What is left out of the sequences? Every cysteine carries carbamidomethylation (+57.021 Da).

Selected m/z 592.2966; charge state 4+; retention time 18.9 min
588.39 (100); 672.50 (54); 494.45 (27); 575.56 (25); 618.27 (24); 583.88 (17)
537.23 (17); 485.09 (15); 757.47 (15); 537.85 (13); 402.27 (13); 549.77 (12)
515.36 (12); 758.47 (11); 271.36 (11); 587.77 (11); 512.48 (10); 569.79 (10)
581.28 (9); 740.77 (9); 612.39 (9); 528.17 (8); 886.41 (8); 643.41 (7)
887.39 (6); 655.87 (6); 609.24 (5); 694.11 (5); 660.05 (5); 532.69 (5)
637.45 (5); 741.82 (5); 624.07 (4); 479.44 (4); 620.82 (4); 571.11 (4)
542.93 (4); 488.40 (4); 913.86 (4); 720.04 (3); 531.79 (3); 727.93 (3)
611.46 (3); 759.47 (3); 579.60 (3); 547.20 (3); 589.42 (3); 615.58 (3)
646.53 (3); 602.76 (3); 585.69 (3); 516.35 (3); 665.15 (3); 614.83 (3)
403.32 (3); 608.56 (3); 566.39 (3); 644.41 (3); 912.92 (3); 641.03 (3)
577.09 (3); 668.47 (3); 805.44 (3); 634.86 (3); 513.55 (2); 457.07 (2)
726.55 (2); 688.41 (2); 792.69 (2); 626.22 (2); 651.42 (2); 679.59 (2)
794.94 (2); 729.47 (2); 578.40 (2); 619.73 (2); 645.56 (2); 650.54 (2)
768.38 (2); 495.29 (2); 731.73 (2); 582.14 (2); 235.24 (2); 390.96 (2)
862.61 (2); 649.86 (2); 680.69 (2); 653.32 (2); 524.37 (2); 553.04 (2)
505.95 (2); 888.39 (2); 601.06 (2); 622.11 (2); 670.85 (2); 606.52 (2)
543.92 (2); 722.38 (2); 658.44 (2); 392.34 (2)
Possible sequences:
1) LRRDLEEANMN(+0.98)HENQLGGLR, 50%
2) LRRDLEEAN(+0.98)MNHENQLGGLR, 45%
The site of the modification is ambiguous.
Species: Caenorhabditis elegans; Measured neutral mass: 2365.157 Da
Peak labels (first sequence): 271.36 [b4 2+] | 402.27 [y4] | 403.32 [y4 13C] | 494.45 [b12 3+] | 512.48 [y9 2+] | 515.36 [y5] | 516.35 [y5 13C] | 537.23 [b13 3+] | 549.77 [b9 2+] | 569.79 [y10 2+] | 575.56 [b14 3+] | 587.77 [precursor-H2O 4+] | 614.83 [b10 2+] | 618.27 [b15 3+] | 643.41 [y6] | 644.41 [y6 13C] | 672.50 [b11 2+] | 740.77 [b12 2+] | 757.47 [y7] | 805.44 [b13 2+] | 886.41 [y8]

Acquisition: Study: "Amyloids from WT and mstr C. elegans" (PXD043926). Species: Caenorhabditis elegans. The study profiles the amyloid proteome of Caenorhabditis elegans, comparing wild-type (N2) worms with an mstr strain. Amyloids were enriched from young adult worms and analysed by bottom-up proteomics. Experimental condition: strain: N2; genotype: wild type; material: whole worms; time: young adult; extract: amyloid enrichment (water-recovered, NaCl-precipitated insoluble fraction). Proteolysis was carried out with trypsin. Precursors were fragmented using HCD; instrument: Orbitrap Fusion Lumos. Fragment masses are of low resolution, good to about 0.5 m/z.